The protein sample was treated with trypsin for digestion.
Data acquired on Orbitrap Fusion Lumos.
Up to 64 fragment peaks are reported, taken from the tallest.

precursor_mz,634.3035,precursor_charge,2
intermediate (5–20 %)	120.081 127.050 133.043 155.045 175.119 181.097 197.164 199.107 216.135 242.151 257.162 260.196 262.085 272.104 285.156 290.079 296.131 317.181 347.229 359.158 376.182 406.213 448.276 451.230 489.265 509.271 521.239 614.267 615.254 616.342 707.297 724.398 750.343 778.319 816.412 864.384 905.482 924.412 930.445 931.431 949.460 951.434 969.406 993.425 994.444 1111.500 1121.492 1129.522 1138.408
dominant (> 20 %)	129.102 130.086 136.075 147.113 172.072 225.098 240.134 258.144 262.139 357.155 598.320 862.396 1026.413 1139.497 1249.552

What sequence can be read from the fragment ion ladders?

For precursor m/z 634.3035 and charge 2+: neutral mass 1266.592 Da.

The y series is read from the C-terminus and starts from water plus a proton (19.018):
y1 147.113: +128.095 = K
y3 406.213: +259.100 = a gap that could be C(+57.02) + V, or M + Q
y4 521.239: +115.026 = D
y6 707.297: +186.058 = a gap that could be A + D, or E + G
y8 969.406: +262.109 = a gap that could be D + F
y9 1026.413: +57.007 = G
y10 1139.497: +113.084 = L/I
From the last y ion up to MH+: 128.10 = K

b series, read from the N-terminus, beginning at a proton (1.007):
b(n) 862.396: +861.389 = a gap (residues unknown)
b(n) 993.425: +131.029 = M
b(n) 1121.492: +128.067 = Q
Remainder from the last b ion to MH+ minus water: 128.10 = K

The steps fix KLG[262.109 Da][186.058 Da]DMQK, where a mass stands for residues that they leave open. L is written for L/I.

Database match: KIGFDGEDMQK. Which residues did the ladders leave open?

FD accounts for the 262.109 gap (calc. 262.095).
GE accounts for the 186.058 gap (calc. 186.064).
Whole peptide: calculated 1266.591 Da, measured 1266.592.

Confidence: 0.99
Annotation:
m/z 129.10: y(1)-H2O
m/z 1026.41: y(9)
m/z 147.11: y(1)
m/z 862.40: b(8)
m/z 130.09: y(1)-NH3
m/z 1139.50: y(10)
m/z 258.14: y(2)-NH3
m/z 120.08: F immonium
m/z 707.30: y(6)
m/z 406.21: y(3)
m/z 993.43: b(9)
m/z 257.16: y(2)-H2O
m/z 521.24: y(4)
m/z 1121.49: b(10)
m/z 969.41: y(8)